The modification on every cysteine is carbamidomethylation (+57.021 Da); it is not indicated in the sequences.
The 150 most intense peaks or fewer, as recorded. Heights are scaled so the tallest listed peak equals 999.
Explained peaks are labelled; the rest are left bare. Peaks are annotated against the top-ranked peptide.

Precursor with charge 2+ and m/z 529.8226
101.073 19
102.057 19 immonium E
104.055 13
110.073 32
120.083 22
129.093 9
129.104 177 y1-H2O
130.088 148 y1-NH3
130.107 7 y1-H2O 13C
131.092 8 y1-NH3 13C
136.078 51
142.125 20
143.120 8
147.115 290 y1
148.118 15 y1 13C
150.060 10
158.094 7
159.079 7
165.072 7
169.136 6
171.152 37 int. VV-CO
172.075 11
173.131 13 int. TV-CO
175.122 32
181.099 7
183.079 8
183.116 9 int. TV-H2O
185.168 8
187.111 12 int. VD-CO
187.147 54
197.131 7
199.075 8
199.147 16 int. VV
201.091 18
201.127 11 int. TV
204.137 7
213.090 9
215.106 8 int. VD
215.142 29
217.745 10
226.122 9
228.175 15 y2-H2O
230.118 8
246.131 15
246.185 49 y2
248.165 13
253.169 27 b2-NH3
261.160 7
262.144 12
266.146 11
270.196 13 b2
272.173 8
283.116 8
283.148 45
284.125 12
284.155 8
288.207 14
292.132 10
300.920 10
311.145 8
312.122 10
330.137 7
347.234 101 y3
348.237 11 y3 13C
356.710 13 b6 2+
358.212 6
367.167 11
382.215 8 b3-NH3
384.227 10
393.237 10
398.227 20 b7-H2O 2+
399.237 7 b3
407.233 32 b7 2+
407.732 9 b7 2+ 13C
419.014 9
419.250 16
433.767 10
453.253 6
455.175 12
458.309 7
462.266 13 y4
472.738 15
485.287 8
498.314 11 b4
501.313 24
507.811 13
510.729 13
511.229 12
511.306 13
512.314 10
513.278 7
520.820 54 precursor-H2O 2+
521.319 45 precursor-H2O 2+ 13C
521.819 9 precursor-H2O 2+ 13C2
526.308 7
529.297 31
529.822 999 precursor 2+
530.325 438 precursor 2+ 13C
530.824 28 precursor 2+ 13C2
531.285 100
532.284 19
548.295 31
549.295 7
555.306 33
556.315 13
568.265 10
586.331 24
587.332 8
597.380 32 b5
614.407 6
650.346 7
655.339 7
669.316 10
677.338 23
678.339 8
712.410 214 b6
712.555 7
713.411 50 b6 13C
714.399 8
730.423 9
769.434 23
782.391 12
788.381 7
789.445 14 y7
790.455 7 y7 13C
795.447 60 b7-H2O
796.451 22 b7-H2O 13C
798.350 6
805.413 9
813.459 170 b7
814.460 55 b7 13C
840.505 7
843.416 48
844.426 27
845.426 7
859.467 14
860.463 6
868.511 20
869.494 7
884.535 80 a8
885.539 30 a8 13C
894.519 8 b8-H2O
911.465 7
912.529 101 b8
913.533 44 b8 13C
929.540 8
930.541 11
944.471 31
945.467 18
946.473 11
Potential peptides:
* IREVVDTVK (0.99)
Theoretical neutral mass: 1057.6132 Da | Precursor mass error: +16.5 ppm | Share of listed intensity explained: 70% | Bonds covered: 7 of 8 | Neutral mass: 1057.631 Da | Residues the ladder does not order: I1-R2

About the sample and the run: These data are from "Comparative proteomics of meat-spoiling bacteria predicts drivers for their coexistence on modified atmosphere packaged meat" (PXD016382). Experimental condition: material: bacterial cells; medium: meat simulation medium; time: exponential growth phase. The sample was digested using trypsin. Recorded with HCD fragmentation (instrument: Q Exactive HF-X).